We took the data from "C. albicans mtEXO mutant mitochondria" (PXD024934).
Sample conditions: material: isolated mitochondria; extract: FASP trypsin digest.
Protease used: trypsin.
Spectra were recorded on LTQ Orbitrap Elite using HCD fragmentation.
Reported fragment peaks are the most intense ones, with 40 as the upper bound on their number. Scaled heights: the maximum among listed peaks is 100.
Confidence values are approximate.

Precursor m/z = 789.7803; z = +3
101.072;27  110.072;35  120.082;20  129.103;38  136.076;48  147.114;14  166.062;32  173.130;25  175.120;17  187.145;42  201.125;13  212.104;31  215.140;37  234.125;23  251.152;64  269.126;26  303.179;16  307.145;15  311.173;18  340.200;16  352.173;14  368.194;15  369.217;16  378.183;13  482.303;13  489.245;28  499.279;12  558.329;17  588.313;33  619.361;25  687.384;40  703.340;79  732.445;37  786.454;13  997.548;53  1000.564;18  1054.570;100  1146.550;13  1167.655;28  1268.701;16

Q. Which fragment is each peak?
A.
y1+ +R	175.12
y3+ +GA	303.18
y5+ +GE	489.25
y6+ +V	588.31
y7+ +V	687.38
y8+ +V	786.45
y10+ +PN	997.55
y10++	499.28
y11+ +G	1054.57
y12+ +I	1167.66
y13+ +T	1268.70
b2+ +IH	251.15
b6+	619.36
b7+ +I	732.45
b10+ +GPN	1000.56
internal VT-CO	173.13
internal TI-CO	187.15
internal VT	201.13
internal PN	212.10
internal TI	215.14
internal GPN	269.13
internal PNV	311.17
internal GPNV	368.19
internal PSAL	369.22
internal PSALI	482.30
immonium H	110.07

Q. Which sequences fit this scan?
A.
* IHPSALIGPNVTIGPNVVVGEGAR 0.99

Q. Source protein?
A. Mannose-1-phosphate guanyltransferase (MPG1, O93827), residues 264 to 287.